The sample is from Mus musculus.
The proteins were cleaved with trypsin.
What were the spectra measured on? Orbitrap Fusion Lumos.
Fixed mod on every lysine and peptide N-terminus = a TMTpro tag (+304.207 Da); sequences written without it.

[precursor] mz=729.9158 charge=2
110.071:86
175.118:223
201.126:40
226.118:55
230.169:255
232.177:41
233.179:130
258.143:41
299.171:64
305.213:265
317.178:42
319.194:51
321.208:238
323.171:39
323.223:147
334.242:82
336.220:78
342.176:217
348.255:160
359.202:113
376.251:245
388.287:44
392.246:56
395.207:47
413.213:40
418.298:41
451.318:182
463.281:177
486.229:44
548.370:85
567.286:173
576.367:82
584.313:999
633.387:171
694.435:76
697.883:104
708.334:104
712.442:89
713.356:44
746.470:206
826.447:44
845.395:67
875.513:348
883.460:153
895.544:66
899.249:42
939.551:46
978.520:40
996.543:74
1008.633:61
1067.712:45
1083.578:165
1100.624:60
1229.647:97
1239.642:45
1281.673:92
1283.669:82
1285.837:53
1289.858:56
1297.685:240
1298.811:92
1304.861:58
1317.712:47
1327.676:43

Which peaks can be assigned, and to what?
175.118 is y1 +R, 359.202 is y3 +PS, 584.313 is y6 +PGA, 713.356 is y7 +E, 826.447 is y8 +L, 883.460 is y9 +G, 996.543 is y10 +L, 1083.578 is y11 +S, 376.251 is b1 +A, 463.281 is b2 +S, 576.367 is b3 +L, 633.387 is b4 +G, 746.470 is b5 +L, 875.513 is b6 +E, 1100.624 is b9 +PGA, 342.176 is y3-17, 413.213 is y4-17, 567.286 is y6-17, 348.255 is a1, 548.370 is a3, 226.118 is PGA internal, 258.143 is SLG internal, 323.171 is PGAP internal, 305.213 is whole tag

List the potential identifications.
ASLGLEPGAPSR, probability 99%